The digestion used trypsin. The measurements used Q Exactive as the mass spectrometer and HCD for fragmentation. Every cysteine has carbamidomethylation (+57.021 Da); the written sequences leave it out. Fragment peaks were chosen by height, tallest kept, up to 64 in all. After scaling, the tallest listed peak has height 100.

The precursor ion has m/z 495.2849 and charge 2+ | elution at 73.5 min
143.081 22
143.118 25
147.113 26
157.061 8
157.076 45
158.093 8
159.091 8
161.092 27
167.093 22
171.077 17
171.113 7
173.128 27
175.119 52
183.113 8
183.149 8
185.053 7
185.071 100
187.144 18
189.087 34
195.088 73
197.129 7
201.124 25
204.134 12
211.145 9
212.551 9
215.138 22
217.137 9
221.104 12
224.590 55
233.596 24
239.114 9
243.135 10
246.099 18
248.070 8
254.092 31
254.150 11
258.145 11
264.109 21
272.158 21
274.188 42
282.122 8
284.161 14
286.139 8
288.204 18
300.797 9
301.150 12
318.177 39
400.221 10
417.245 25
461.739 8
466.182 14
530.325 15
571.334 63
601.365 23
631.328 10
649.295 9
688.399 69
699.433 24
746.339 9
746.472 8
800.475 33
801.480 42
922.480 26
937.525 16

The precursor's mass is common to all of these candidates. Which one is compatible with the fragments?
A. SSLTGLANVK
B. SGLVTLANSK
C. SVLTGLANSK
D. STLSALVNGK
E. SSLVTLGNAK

Option D. Count of matched b and y ions: 2 for A, 3 for B, 2 for C, 9 for D and 2 for E.

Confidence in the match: firm, 99%
Annotated peaks: 147.113 = y_1, 161.092 = a_2, 171.077 = b_2-H2O, 189.087 = b_2, 204.134 = y_2, 254.150 = internal-LSA-H2O, 272.158 = internal-LSA, 284.161 = b_3-H2O, 301.150 = y_3-NH3, 318.177 = y_3, 400.221 = y_4-NH3, 417.245 = y_4, 530.325 = y_5, 601.365 = y_6, 688.399 = y_7, 801.480 = y_8